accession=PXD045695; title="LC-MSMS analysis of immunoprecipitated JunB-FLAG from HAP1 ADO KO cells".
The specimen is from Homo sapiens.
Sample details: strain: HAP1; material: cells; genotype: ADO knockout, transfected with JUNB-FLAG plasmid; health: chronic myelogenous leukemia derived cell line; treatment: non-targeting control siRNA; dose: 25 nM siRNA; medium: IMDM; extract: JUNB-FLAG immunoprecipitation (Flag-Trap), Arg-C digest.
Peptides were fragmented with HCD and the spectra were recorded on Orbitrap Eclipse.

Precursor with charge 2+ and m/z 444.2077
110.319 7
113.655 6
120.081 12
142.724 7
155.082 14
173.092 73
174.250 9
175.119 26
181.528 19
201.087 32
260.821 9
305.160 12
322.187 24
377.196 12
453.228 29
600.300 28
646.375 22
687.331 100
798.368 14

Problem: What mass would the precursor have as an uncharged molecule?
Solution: The expression (m/z − 1.00728) × 2 evaluates to 886.401 Da.

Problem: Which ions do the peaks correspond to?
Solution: 175.119 -> y1 +R, 322.187 -> y2 +F, 453.228 -> y3 +M, 600.300 -> y4 +F, 687.331 -> y5 +S, 201.087 -> b2 +AE, 305.160 -> y2-NH3, 798.368 -> y6-H2O, 173.092 -> a2, 120.081 -> imm F

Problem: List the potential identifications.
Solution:
* AESFMFR, near certain, 99%